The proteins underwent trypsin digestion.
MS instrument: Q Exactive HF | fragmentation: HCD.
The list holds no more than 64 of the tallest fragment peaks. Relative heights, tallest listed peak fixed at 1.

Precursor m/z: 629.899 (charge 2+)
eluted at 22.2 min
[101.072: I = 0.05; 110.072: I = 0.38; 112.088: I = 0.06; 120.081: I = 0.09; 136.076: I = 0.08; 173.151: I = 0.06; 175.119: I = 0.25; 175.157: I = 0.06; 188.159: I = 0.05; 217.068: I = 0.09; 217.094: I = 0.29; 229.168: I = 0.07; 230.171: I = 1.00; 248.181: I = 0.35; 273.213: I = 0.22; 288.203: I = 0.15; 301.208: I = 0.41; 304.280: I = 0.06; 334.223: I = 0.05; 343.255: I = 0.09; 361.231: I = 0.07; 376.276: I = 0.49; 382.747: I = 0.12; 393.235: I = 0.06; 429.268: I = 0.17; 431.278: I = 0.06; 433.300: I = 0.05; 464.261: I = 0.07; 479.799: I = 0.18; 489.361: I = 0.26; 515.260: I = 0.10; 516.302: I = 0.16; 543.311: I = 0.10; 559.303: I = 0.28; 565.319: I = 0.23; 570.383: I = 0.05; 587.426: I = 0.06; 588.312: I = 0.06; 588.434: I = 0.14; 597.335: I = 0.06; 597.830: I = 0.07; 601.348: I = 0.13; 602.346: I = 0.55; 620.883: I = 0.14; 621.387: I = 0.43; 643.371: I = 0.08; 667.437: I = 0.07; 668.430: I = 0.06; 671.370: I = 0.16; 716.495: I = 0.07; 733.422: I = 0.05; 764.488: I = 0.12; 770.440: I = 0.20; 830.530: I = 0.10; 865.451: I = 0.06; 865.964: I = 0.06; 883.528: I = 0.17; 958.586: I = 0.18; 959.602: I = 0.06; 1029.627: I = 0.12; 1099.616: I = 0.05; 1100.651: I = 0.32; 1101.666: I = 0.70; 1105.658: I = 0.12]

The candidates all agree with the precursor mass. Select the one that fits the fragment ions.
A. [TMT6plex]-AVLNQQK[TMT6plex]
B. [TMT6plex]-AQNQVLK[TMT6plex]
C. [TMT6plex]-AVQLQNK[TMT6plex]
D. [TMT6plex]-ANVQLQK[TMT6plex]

[TMT6plex]-AQNQVLK[TMT6plex], choice B.

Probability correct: 0.99
Ions assigned: 376.276 -> y1 +K[TMT6plex]; 489.361 -> y2 +L; 588.434 -> y3 +V; 716.495 -> y4 +Q; 830.530 -> y5 +N; 958.586 -> y6 +Q; 479.799 -> y6(2+); 301.208 -> b1 +[TMT6plex]-A; 429.268 -> b2 +Q; 543.311 -> b3 +N; 671.370 -> b4 +Q; 770.440 -> b5 +V; 883.528 -> b6 +L; 273.213 -> a1; 643.371 -> a4; 621.387 -> precursor-17(2+); 101.072 -> immonium Q; 230.171 -> intact tag